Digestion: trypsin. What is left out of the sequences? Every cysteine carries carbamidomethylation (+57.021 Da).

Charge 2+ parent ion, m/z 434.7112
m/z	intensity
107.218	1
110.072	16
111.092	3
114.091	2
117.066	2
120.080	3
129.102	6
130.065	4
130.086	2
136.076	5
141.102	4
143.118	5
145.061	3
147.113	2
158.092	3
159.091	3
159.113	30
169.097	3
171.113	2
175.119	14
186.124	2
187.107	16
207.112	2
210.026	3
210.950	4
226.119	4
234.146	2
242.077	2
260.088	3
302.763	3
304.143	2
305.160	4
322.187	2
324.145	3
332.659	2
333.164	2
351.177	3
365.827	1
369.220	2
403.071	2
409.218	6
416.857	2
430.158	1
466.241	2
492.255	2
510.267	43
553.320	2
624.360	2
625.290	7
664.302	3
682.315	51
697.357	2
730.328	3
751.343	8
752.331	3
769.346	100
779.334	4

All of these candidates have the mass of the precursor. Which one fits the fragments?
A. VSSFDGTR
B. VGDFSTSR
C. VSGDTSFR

Pick C, VSGDTSFR. For the b and y ions, the match counts are 4 for A, 2 for B and 8 for C.

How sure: 99%
Explained peaks:
m/z 117.066: SG-CO internal
m/z 120.080: imm(F)
m/z 145.061: SG internal
m/z 158.092: y1-NH3
m/z 159.113: a2
m/z 169.097: b2-H2O
m/z 175.119: y1
m/z 187.107: b2
m/z 226.119: b3-H2O
m/z 242.077: SGD-H2O internal
m/z 260.088: SGD internal
m/z 304.143: y5-H2O^2
m/z 305.160: y2-NH3
m/z 322.187: y2
m/z 332.659: y6-H2O^2
m/z 409.218: y3
m/z 492.255: y4-H2O
m/z 510.267: y4
m/z 625.290: y5
m/z 664.302: y6-H2O
m/z 682.315: y6
m/z 751.343: y7-H2O
m/z 769.346: y7